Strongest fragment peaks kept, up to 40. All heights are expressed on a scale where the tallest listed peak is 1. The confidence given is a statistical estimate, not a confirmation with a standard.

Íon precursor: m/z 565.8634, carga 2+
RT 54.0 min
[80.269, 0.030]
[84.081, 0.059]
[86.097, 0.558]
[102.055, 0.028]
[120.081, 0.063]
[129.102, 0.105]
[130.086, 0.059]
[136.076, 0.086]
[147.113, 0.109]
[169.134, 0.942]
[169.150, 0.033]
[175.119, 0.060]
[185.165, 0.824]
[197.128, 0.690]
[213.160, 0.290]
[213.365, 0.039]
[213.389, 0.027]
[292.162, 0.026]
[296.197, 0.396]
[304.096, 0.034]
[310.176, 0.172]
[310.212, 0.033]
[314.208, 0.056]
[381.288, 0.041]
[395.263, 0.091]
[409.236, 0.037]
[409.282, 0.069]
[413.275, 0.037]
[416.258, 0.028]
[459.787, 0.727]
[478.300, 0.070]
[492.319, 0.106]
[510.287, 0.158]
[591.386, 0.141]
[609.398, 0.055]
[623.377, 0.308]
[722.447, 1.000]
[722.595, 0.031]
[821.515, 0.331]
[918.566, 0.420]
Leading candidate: VLPVVITVYK, high, 99%
Modifications: none; Calculated mass: 1129.7111 Da; Error: +1.0 ppm; Intensity explained: 90%; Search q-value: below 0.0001; Residues whose order the peaks leave open: V1-L2, T7-V8
Fragment assignments:
[80.269, 0.030] unknown
[84.081, 0.059] immonium K-NH3
[86.097, 0.558] immonium L/I
[102.055, 0.028] unknown
[120.081, 0.063] unknown
[129.102, 0.105] y1-H2O
[130.086, 0.059] y1-NH3
[136.076, 0.086] immonium Y
[147.113, 0.109] y1
[169.134, 0.942] internal PV-CO
[169.150, 0.033] unknown
[175.119, 0.060] unknown
[185.165, 0.824] a2
[197.128, 0.690] internal PV
[213.160, 0.290] b2
[213.365, 0.039] unknown
[213.389, 0.027] unknown
[292.162, 0.026] unknown
[296.197, 0.396] internal PVV
[304.096, 0.034] unknown
[310.176, 0.172] y2
[310.212, 0.033] b3
[314.208, 0.056] internal VIT
[381.288, 0.041] a4
[395.263, 0.091] unknown
[409.236, 0.037] unknown
[409.282, 0.069] b4
[413.275, 0.037] internal VVIT
[416.258, 0.028] unknown
[459.787, 0.727] y8^2
[478.300, 0.070] unknown
[492.319, 0.106] unknown
[510.287, 0.158] y4
[591.386, 0.141] unknown
[609.398, 0.055] internal PVVITV
[623.377, 0.308] y5
[722.447, 1.000] y6
[722.595, 0.031] unknown
[821.515, 0.331] y7
[918.566, 0.420] y8

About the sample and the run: The specimen is from Maribacter sp. MAR_2009_72. Sample details: strain: MAR_2009_72 (DSM 29384); material: cells; medium: HaHa_100V with 0.3 g/L casamino acids; treatment: galactose; dose: 2 g/L; time: harvest at OD600 0.25. Protease for the digest: trypsin. Run on Q Exactive HF, fragmented with HCD.